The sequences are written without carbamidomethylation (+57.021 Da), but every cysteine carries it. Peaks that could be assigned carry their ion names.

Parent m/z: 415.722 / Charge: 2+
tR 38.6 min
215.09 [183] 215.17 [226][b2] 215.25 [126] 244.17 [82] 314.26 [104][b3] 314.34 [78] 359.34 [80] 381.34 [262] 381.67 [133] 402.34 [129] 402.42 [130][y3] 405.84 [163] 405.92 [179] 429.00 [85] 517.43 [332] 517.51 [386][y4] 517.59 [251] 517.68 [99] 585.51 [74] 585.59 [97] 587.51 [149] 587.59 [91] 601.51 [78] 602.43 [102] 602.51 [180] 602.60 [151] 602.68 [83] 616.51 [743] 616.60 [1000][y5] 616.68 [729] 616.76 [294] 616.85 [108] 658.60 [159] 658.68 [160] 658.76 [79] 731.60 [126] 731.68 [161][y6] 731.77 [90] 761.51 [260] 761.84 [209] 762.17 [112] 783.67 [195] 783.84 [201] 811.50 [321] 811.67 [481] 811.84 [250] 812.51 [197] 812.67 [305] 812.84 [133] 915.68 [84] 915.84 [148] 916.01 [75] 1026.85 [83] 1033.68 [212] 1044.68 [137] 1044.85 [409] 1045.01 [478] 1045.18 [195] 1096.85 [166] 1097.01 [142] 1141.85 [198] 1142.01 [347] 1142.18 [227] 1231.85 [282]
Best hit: VDVDLNR
How sure: 0.55
Alternative assignments: none of these, probability 0.45
Observed mass: 829.429 Da

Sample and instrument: Organisms in this study: Mycoplasmoides genitalium G37 and Mycoplasma mycoides subsp. capri str. GM12. Sample details: strain: JCVI-Syn3A; material: membrane-enriched cell fraction; genotype: synthetic minimal genome; medium: SP4 medium with 3 mg/mL maltose; time: stationary phase; extract: trypsin/Lys-C digest, C18 cleanup. Digested with trypsin. Instrument for these spectra: LTQ Orbitrap Velos Pro. Fragment m/z values are accurate only to about 0.5.